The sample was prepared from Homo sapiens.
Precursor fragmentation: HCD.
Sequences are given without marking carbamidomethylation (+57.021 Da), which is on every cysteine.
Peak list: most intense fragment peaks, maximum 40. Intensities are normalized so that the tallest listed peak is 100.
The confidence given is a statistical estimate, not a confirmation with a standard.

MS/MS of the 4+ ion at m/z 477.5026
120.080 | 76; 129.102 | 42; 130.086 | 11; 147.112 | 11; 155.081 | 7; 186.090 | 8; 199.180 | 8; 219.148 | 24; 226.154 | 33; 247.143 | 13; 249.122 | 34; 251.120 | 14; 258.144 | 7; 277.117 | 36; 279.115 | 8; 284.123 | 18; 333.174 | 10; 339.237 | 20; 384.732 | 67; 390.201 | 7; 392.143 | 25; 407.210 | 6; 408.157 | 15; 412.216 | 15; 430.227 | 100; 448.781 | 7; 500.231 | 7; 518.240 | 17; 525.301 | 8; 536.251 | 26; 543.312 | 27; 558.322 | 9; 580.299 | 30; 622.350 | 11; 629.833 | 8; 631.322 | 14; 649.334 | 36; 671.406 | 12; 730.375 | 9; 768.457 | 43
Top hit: KMFEIVFEDPKIPGEK, probability 0.99
Modifications: none | Chemical formula: C89H139N19O25S | Protein match: Bifunctional glutamate/proline--tRNA ligase (EPRS1, P07814) | Protein positions: 1250-1265 | Residues whose order the peaks leave open: K1-F3, F7-D9, G14-E15
Peaks accounted for: 120.080: immonium F, 129.102: y1-H2O, 130.086: y1-NH3, 147.112: y1, 155.081: PG internal, 219.148: VF-CO internal, 226.154: PK internal, 247.143: VF internal, 249.122: FE-CO internal, 251.120: MF-CO internal, 258.144: y2-H2O, 277.117: FE internal, 279.115: MF internal, 284.123: PGE internal, 333.174: y3, 339.237: PKI internal, 384.732: y7++, 390.201: FEI internal, 392.143: FED internal, 407.210: b3, 408.157: MFE internal, 412.216: y4-H2O, 430.227: y4, 518.240: b4-H2O, 525.301: y5-H2O, 536.251: b4, 543.312: y5, 580.299: y10++, 622.350: PKIPGE internal, 629.833: y11++, 631.322: b5-H2O, 649.334: b5, 671.406: y6, 730.375: b12-H2O++, 768.457: y7